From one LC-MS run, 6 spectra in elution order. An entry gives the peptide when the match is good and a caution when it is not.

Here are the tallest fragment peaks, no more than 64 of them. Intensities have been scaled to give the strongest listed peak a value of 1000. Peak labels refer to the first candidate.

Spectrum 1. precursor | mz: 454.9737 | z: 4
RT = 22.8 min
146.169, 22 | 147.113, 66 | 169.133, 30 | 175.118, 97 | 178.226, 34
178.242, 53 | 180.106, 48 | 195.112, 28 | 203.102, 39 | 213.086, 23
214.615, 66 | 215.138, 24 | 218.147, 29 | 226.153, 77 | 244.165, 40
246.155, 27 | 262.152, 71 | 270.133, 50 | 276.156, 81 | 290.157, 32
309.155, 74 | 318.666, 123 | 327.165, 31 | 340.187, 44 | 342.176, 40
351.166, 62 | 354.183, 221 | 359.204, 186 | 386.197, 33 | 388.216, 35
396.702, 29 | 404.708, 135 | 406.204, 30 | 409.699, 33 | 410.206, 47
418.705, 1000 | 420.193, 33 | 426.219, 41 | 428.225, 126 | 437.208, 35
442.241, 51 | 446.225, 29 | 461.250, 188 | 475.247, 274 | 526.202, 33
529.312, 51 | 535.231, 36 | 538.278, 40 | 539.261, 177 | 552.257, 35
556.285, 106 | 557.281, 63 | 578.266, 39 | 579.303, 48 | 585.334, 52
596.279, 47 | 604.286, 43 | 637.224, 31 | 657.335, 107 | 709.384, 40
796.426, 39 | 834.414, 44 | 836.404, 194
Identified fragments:
  175.118 y1 +R
  262.152 y2 +S
  359.204 y3 +P
  180.106 y3++
  526.202 y4 +S(ph)
  442.241 b4
  579.303 b5 +H
  290.157 b5++
  318.666 b6++ +G
  354.183 b7++ +A
  836.404 b8 +E
  418.705 b8++
  475.247 b9++ +I
  342.176 y3-NH3
  428.225 y4-H3PO4
  214.615 y4-H3PO4++
  556.285 y5-H3PO4
  657.335 y6-H3PO4
  409.699 b8-H2O++
  215.138 int. IT
Top hit: ARVDHGAEIITQS(ph)PSR (confidence 99%)
Precursor mass error: +1.5 ppm; Protein match: Microtubule-associated protein 2 (Map2, P20357); Position in protein: 1771-1786

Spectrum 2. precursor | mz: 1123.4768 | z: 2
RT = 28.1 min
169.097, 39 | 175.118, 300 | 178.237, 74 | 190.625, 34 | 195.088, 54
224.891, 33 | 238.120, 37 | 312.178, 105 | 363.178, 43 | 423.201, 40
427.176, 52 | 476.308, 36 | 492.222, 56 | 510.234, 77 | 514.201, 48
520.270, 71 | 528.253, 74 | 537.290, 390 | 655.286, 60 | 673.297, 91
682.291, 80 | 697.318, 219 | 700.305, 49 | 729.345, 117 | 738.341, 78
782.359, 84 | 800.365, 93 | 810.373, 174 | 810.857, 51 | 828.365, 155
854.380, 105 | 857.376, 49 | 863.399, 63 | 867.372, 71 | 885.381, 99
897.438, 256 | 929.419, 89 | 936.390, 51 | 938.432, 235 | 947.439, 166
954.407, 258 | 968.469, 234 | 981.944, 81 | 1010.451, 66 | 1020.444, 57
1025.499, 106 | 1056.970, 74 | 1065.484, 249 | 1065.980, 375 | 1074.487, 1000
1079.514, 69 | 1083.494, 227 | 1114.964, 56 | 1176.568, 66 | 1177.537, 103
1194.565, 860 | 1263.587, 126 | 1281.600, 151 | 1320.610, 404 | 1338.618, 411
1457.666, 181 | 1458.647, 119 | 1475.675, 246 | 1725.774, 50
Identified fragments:
  175.118 y1 +R
  312.178 y2 +H
  537.290 y4 +PQ
  697.318 y5 +C(cam)
  897.438 y7 +SL
  968.469 y8 +A
  1194.565 y10 +PE
  1281.600 y11 +S
  1338.618 y12 +G
  1475.675 y13 +H
  738.341 y13++
  1725.774 y15 +SY
  863.399 y15++
  947.439 y17++ +PA
  1079.514 y9-H2O
  1176.568 y10-H2O
  1177.537 y10-NH3
  1263.587 y11-H2O
  1320.610 y12-H2O
  1457.666 y13-H2O
  1458.647 y13-NH3
  729.345 y13-H2O++
  854.380 y15-H2O++
  938.432 y17-H2O++
  981.944 y18-H3PO4++
  1010.451 y19-H3PO4++
  423.201 b6-H3PO4
  510.234 b7-H3PO4
  673.297 b8-H3PO4
  867.372 b10-H3PO4
  954.407 b11-H3PO4
  1074.487 parent-H3PO4++
  1114.964 parent-NH3++
  169.097 int. PA
  195.088 int. HG
  363.178 int. PQH
Top hit: AGGS(ph)PASYHGSPEASLC(cam)PQHR (confidence 90%)
Precursor mass error: +0.8 ppm; Protein match: MKIAA1065 protein (Epn2, Q69ZS5); Position in protein: 207-227

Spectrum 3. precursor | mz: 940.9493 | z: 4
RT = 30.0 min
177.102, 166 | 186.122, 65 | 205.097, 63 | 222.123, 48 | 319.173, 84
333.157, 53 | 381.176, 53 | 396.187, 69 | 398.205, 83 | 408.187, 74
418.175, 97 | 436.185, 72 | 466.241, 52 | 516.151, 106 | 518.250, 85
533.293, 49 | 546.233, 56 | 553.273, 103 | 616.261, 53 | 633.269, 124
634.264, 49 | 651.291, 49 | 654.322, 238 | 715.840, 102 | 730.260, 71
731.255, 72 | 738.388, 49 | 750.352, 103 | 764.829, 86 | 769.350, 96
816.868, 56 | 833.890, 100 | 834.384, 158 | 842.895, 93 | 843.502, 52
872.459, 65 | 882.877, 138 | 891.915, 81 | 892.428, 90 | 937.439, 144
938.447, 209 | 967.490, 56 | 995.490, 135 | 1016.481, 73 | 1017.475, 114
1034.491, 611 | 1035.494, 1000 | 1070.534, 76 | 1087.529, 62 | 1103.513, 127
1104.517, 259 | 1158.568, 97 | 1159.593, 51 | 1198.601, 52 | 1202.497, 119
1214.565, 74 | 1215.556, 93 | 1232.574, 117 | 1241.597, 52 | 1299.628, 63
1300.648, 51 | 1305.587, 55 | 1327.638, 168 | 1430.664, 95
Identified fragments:
  533.293 y4
  872.459 y7 +TTH
  1087.529 y9 +SQ
  1158.568 y10 +A
  1305.587 y11 +M(ox)
  205.097 b2 +GF
  333.157 b3 +Q
  1070.534 b10
  1198.601 b11 +Q
  1327.638 b12 +E
  938.447 b18-NH3++
  177.102 a2
Top hit: GFQPSRPTAQQEPDGKPASS(ph)PVIM(ox)ASQTTHKEEK (confidence 70%); alternatively GFQPSRPTAQQEPDGKPAS(ph)SPVIM(ox)ASQTTHKEEK (confidence 20%)
Protein match: Coatomer subunit beta' (Copb2, O55029); Position in protein: 841-874

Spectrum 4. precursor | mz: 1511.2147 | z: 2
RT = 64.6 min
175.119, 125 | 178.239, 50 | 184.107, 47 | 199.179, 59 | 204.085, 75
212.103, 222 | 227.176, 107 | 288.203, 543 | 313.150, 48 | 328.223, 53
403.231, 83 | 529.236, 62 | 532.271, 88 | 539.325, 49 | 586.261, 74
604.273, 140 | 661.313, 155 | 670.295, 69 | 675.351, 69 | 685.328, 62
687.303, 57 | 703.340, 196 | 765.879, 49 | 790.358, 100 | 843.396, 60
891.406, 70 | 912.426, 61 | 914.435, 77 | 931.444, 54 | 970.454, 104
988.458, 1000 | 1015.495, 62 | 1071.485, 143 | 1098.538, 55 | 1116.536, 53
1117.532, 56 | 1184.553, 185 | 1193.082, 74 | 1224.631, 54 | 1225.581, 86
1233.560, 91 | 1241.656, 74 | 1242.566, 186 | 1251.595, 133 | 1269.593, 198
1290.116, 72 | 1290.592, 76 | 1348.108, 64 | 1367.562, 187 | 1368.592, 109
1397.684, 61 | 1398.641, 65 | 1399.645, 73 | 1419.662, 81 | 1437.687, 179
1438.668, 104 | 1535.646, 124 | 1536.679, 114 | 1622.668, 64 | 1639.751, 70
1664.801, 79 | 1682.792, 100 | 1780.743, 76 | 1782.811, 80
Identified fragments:
  175.119 y1 +R
  288.203 y2 +L
  403.231 y3 +D
  532.271 y4 +E
  661.313 y5 +E
  790.358 y6 +E
  891.406 y7 +T
  988.458 y8 +P
  1367.562 y11 +PTT(ph)
  1535.646 y13 +PA
  1780.743 y16 +GTS
  227.176 b2 +LL
  328.223 b3 +T
  539.325 b5 +PN
  1241.656 b12
  970.454 y8-H2O
  1071.485 y9-H3PO4
  1269.593 y11-H3PO4
  1437.687 y13-H3PO4
  1682.792 y16-H3PO4
  1224.631 b12-NH3
  199.179 a2
  184.107 int. PN-CO
  212.103 int. PN
  313.150 int. TPN
  586.261 int. PNPGYG
  604.273 int. PGYGTQ
Top hit: LLTPNPGYGTQVGTSPAPTT(ph)PTEEEDLR (confidence 98%)
Precursor mass error: +4.4 ppm; Protein match: Mucolipin-1 (Mcoln1, Q99J21); Position in protein: 15-42

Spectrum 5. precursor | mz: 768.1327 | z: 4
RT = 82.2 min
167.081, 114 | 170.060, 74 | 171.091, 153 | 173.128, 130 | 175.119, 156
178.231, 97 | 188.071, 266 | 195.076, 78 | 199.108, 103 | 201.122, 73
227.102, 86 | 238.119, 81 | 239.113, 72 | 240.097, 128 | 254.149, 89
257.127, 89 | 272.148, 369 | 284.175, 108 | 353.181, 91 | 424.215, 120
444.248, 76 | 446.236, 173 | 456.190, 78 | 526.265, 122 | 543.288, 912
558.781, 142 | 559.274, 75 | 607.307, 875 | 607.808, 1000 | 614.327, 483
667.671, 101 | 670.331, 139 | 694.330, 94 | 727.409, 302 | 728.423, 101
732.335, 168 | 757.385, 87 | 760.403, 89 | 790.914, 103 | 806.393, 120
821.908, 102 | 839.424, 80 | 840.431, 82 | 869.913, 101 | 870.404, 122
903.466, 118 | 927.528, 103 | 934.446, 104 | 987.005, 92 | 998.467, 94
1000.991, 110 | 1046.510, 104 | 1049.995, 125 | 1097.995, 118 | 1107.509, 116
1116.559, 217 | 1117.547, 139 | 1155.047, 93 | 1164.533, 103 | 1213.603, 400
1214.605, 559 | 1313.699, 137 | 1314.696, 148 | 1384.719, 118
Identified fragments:
  175.119 y1 +R
  446.236 y4 +PSS
  543.288 y5 +P
  272.148 y5++
  614.327 y6 +A
  727.409 y7 +L
  927.528 y9 +SL
  1313.699 y13
  257.127 b2 +QQ
  526.265 y5-NH3
  239.113 b2-H2O
  240.097 b2-NH3
  353.181 b3-NH3
  424.215 b4-NH3
  869.913 b15-H2O++
  870.404 b15-NH3++
  1314.696 y13 M+1
Top hit: QQIAMS(ph)AIVRSPEHQPSAMSLLAPPSSR (confidence 50%); alternatively QQIAMSAIVRS(ph)PEHQPSAMSLLAPPSSR (confidence 35%)
Protein match: Citron Rho-interacting kinase (Cit, P49025); Position in protein: 1338-1365

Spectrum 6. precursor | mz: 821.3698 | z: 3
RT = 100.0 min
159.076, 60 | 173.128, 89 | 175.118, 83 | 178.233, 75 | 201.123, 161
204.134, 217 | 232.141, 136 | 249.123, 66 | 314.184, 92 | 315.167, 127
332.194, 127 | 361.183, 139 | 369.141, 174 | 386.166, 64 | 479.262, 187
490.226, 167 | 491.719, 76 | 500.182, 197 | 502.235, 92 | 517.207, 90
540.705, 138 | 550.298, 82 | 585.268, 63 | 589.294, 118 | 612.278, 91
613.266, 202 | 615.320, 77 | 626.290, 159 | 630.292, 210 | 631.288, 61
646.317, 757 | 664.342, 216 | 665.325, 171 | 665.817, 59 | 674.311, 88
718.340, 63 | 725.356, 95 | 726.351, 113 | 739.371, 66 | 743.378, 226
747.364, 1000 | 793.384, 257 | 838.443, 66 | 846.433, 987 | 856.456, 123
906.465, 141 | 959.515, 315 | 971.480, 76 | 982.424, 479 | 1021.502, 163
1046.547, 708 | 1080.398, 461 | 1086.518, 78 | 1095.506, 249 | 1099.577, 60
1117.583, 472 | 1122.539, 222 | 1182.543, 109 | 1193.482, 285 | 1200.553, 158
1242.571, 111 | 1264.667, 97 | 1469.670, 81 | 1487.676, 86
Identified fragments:
  204.134 y2 +GK
  332.194 y3 +Q
  479.262 y4 +F
  550.298 y5 +A
  664.342 y6 +N
  793.384 y7 +E
  906.465 y8 +L
  1021.502 y9 +D
  1122.539 y10 +T
  159.076 b2 +SA
  1080.398 b10
  540.705 b10++
  1193.482 b11 +L
  314.184 y3-H2O
  315.167 y3-NH3
  982.424 b10-H3PO4
  491.719 b10-H3PO4++
  1095.506 b11-H3PO4
  1242.571 b12-H3PO4
  626.290 int. PRDAAD
Top hit: SAES(ph)PRDAADLFTDLENAFQGK (confidence 95%)
Precursor mass error: +3.1 ppm
Likely interfering peptide: QAADMILLDDNFASIVTGVEEGR/3 at m/z 822.07, with y1 175.118, y2 232.141, y3 361.183, b4 386.166, y4 490.226, b5 517.207, y5 589.294, b6 630.292, y6 646.317, b7 743.378, y7 747.364, y8 846.433, b8 856.456, y9 959.515, b9 971.480, y10 1046.547, b10 1086.518, y11 1117.583, b11 1200.553

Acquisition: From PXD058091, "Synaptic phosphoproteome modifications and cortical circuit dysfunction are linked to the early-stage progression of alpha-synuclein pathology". Sample: Mus musculus. Sample details: strain: C57; material: sensorimotor cortex homogenate; treatment: alpha-synuclein preformed fibrils; time: 3 months post-injection; extract: phosphopeptide enrichment (PolyMAC). Digestion of the proteins employed trypsin. The instrument was Orbitrap Fusion Lumos, and the fragmentation method was HCD.